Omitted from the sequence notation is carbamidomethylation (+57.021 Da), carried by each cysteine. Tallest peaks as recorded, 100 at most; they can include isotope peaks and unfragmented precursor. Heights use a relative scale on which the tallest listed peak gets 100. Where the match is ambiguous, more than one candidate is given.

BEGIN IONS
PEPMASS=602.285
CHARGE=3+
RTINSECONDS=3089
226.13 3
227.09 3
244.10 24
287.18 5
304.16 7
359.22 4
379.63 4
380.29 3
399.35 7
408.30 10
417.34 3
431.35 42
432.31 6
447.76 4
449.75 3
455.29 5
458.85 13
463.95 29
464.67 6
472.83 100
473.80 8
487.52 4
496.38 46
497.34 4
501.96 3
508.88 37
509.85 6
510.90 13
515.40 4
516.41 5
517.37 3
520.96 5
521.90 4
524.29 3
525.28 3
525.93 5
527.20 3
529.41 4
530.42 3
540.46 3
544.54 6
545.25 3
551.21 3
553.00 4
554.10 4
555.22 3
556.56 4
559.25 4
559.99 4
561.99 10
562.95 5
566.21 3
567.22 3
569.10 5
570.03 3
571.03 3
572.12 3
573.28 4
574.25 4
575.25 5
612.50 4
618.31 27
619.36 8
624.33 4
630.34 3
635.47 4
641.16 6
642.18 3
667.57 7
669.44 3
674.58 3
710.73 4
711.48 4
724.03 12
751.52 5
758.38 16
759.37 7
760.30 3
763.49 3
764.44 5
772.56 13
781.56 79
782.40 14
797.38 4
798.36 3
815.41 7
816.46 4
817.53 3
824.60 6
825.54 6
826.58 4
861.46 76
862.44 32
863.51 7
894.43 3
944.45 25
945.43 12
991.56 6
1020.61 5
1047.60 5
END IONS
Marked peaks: y2 at 244.10; b2 at 304.16; y3 at 359.22; b8 2+ at 408.30; y7 2+ at 431.35; b9-H2O 2+ at 463.95; b9 2+ at 472.83; y9 2+ at 524.29; b5 at 573.28; y5-NH3 at 618.31; y5-NH3 M+1 at 619.36; b6 at 630.34; b13 2+ at 724.03; b7 at 758.38; b7 M+1 at 759.37; y6 at 764.44; b14-H2O 2+ at 772.56; b14 2+ at 781.56; b8 at 815.41; b8 M+1 at 816.46; y7 at 861.46; y7 M+1 at 862.44; b9 at 944.45; b9 M+1 at 945.43; y9 at 1047.60
Candidate: FRPDGGQGEPEYLDPK
Estimated confidence: 90%
Mods: none; Calculated monoisotopic mass: 1803.8428 Da; Bonds covered: 9 of 15

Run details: Organisms in this study: Mesomycoplasma hyopneumoniae 232 and Mycoplasma feriruminatoris. Conditions of this sample: strain: 232; material: cells; medium: Hayflick medium without glucose with 0.5% sodium pyruvate; time: 48 h growth. Digest: trypsin. For these measurements the instrument was LTQ Orbitrap Velos and fragmentation was done by CID. Fragment tolerance: 0.5 m/z.